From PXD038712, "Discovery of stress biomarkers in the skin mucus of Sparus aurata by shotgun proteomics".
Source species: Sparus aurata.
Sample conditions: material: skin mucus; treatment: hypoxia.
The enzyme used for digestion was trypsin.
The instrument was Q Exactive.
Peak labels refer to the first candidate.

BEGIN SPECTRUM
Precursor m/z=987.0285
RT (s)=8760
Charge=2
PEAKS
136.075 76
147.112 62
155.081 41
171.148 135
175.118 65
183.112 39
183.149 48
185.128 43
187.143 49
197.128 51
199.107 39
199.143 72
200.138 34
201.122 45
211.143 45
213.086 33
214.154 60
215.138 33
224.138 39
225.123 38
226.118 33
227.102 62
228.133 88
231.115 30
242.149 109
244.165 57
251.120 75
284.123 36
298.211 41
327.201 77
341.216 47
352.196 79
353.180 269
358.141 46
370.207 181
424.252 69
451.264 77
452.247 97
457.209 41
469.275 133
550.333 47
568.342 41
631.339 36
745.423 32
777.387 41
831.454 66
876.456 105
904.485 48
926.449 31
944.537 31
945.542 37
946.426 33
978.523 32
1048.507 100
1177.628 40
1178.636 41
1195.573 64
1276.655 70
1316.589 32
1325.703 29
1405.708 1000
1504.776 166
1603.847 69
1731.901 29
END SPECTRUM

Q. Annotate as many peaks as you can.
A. 175.118 y1; 745.423 y6; 876.456 y7; 1048.507 y9; 1195.573 y10; 1405.708 y12; 1504.776 y13; 1603.847 y14; 1731.901 y15; 242.149 b2; 370.207 b3; 469.275 b4; 568.342 b5; 224.138 b2-18; 225.123 b2-17; 352.196 b3-18; 353.180 b3-17; 451.264 b4-18; 452.247 b4-17; 550.333 b5-18; 214.154 a2; 171.148 internal-VV-28; 183.112 internal-LS-18; 183.149 internal-PL-28; 197.128 internal-VP; 199.143 internal-VV; 200.138 internal-QV-28; 201.122 internal-LS; 211.143 internal-PL; 228.133 internal-QV; 327.201 internal-QVV; 341.216 internal-LQV; 424.252 internal-QVVP

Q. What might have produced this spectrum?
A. QLQVVPLFGDMQIELSR (0.99)

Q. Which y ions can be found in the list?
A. y1, y6, y7, y9, y10, y12, y13, y14 and y15.

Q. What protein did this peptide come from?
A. Cytoplasmic FMR1-interacting protein (CYFIP1, A0A671VRQ2), residues 301 to 317.